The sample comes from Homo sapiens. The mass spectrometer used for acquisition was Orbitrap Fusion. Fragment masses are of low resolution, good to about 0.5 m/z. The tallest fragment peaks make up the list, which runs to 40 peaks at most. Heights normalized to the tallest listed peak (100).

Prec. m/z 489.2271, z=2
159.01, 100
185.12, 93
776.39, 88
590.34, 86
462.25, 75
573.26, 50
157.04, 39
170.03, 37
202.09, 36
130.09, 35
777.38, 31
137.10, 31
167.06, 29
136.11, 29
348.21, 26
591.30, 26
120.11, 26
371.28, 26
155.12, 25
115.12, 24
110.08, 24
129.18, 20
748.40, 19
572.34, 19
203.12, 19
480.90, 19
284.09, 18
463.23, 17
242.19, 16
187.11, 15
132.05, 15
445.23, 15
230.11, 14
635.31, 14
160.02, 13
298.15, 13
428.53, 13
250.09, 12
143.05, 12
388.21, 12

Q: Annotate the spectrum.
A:
136.11  Y immonium
159.01  W immonium
167.06  y1-H2O
185.12  y1
202.09  b2
348.21  y2
388.21  b3
445.23  y3-NH3
462.25  y3
463.23  y3 iso1
572.34  y4-H2O
590.34  y4
591.30  y4 iso1
776.39  y5
777.38  y5 iso1

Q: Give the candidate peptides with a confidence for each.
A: SNWQNYR(+10), near certain

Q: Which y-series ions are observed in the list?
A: y1, y2, y3, y4 and y5.

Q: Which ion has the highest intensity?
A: m/z 159.01 is assigned as W immonium, that is, the immonium ion of tryptophan.

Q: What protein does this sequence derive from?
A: Thyroid hormone receptor-associated protein 3 (THRAP3, Q9Y2W1), residues 109 to 115.

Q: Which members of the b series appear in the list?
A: b2 and b3.